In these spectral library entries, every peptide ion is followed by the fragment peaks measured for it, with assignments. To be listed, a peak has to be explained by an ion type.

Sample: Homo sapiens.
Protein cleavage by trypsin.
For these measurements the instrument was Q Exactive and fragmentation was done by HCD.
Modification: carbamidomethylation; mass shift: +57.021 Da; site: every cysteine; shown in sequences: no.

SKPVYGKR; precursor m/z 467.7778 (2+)
169.133 117 int. PV-CO
175.119 47 y1
197.128 82 int. PV
198.124 72 b2-H2O
216.134 139 b2
360.212 208 y6++
360.234 30 y3
523.298 239 y4
622.363 80 y5
719.417 999 y6
Confidence: 99%